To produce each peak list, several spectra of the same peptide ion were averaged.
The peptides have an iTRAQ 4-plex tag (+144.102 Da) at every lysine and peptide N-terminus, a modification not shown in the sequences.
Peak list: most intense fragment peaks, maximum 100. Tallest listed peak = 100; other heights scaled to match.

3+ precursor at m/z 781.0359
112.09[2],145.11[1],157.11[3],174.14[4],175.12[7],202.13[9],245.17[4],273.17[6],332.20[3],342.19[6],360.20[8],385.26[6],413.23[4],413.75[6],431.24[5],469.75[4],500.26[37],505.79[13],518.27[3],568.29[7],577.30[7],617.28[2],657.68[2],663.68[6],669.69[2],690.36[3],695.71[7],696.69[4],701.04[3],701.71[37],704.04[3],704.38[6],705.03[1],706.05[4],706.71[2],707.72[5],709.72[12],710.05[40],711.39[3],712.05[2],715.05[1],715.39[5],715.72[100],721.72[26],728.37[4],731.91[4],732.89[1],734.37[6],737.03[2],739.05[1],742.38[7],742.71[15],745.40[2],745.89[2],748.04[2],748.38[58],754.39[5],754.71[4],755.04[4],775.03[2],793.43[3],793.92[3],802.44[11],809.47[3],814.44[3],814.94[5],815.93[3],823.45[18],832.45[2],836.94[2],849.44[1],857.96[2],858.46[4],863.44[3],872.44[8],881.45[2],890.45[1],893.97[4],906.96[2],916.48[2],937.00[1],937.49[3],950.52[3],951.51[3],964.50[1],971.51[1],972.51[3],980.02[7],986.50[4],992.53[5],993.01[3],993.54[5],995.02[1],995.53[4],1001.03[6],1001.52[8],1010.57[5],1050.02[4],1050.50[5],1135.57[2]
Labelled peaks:
| m/z | ion |
|---|---|
| 175.12 | y1 +R |
| 385.26 | y3 +PI |
| 413.75 | y7++ |
| 1010.57 | y9 +PS |
| 505.79 | y9++ |
| 872.44 | y15++ |
| 202.13 | b1 +G |
| 273.17 | b2 +A |
| 360.20 | b3 +S |
| 431.24 | b4 +A |
| 157.11 | y1-H2O |
| 809.47 | y7-NH3 |
| 993.54 | y9-NH3 |
| 823.45 | y15-H3PO4++ |
| 863.44 | y15-H2O++ |
| 906.96 | y16-H3PO4++ |
| 342.19 | b3-H2O |
| 413.23 | b4-H2O |
| 500.26 | b5-H3PO4 |
| 469.75 | b9-H3PO4++ |
| 617.28 | b11-H3PO4++ |
| 174.14 | a1 |
| 245.17 | a2 |
| 332.20 | a3 |
| 748.38 | precursor-H3PO4+++ |
| 775.03 | precursor-H2O+++ |
| 112.09 | imm(R-NH3) |
| 145.11 | intact tag |
Proposed sequence: GASAS[Phospho]PQGRQS[Phospho]PSPSTRPIR
Confidence: 98%
PTMs: phosphorylation on S5 and phosphorylation on S11; Matched intensity: 33%; Cleavages seen: 9 of 19; Source protein: Serine/arginine repetitive matrix protein 1 (Srrm1, Q52KI8); Protein positions: 721-740; Taxon: Mus musculus; Residues the ladder does not order: P6-S11, P12-S13, P14-R17, P18-I19

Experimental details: Taxonomy: Mus musculus. MS2 fragmentation method: HCD.